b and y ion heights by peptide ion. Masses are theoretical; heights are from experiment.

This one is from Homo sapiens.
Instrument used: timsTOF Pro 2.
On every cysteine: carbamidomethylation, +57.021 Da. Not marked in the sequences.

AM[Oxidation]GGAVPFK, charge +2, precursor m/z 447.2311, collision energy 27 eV
294.1812	18 "y2"
333.1227	11 "b4"
391.2340	100 "y3"
404.1598	15 "b5"
490.3024	12 "y4"
503.2282	5 "b6"
561.3395	14 "y5"
618.3610	6 "y6"
675.3824	39 "y7"

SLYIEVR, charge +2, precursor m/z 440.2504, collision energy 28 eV
274.1874	11 "y2"
364.1867	5 "b3"
403.2299	22 "y3"
516.3140	61 "y4"
679.3774	100 "y5"
792.4614	8 "y6"

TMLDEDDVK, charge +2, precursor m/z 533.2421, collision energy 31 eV
233.0954	11 "b2"
246.1812	18 "y2"
346.1795	8 "b3"
361.2082	29 "y3"
461.2065	17 "b4"
476.2351	12 "y4"
605.2777	20 "y5"
705.2760	15 "b6"
720.3046	28 "y6"
833.3887	100 "y7"
964.4292	18 "y8"

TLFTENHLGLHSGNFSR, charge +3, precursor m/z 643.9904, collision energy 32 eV
362.2074	70 "b3"
402.6910	100 "y7++"
463.2551	54 "b4"
487.7438	88 "y9++"
580.2838	41 "y5"
667.3158	51 "y6"
669.8367	99 "y12++"
704.3544	55 "b13++"
734.3580	54 "y13++"
784.8818	75 "y14++"
804.3747	14 "y7"
858.4161	80 "y15++"
917.4588	14 "y8"
974.4802	36 "y9"
1087.5643	19 "y10"

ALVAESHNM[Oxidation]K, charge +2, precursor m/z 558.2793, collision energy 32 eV
284.1969	60 "b3"
294.1482	71 "y2"
355.2340	64 "b4"
408.1911	100 "y3"
484.2766	74 "b5"
545.2501	60 "y4"
632.2820	58 "y5"
708.3675	68 "b7"
761.3246	67 "y6"
832.3618	72 "y7"
931.4302	62 "y8"

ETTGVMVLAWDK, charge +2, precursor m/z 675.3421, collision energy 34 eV
231.0975	32 "b2"
262.1397	45 "y2"
389.1667	34 "b4"
448.2191	91 "y3"
488.2351	47 "b5"
519.2562	40 "y4"
619.2756	25 "b6"
632.3402	100 "y5"
718.3440	24 "b7"
731.4086	44 "y6"
862.4492	56 "y7"
1018.5390	32 "y9"
1119.5867	31 "y10"

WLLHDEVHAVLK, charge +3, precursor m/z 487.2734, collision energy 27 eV
260.1969	92 "y2"
359.2653	56 "y3"
430.3024	36 "y4"
447.2294	70 "b7++"
455.7533	75 "y8++"
515.7589	100 "b8++"
524.2827	89 "y9++"
550.3137	53 "b4"
551.2775	98 "b9++"
567.3613	42 "y5"
580.8248	56 "y10++"
600.8116	75 "b10++"
637.3668	66 "y11++"
665.3406	77 "b5"
666.4297	89 "y6"
794.3832	36 "b6"
795.4723	66 "y7"
893.4516	33 "b7"
910.4993	17 "y8"

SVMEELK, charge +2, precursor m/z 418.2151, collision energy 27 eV
260.1969	22 "y2"
318.1482	5 "b3"
389.2395	9 "y3"
447.1908	2 "b4"
518.2820	29 "y4"
576.2334	1 "b5"
649.3225	100 "y5"
748.3909	5 "y6"

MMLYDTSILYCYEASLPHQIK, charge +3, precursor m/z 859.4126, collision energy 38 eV
263.0883	78 "b2"
311.6872	53 "y5++"
376.1723	37 "b3"
411.7452	37 "y7++"
447.2638	74 "y8++"
525.3143	10 "y4"
539.2357	43 "b4"
593.3168	75 "y10++"
622.3671	100 "y5"
654.2626	33 "b5"
673.3321	38 "y11++"
735.4512	22 "y6"
754.8638	40 "y12++"
755.3102	48 "b6"
811.4058	52 "y13++"
822.4832	54 "y7"
867.9478	21 "y14++"
893.5203	12 "y8"
911.4638	74 "y15++"
955.4263	11 "b8"
961.9877	10 "y16++"
1019.5012	31 "y17++"
1022.5629	10 "y9"
1101.0328	52 "y18++"
1157.5748	48 "y19++"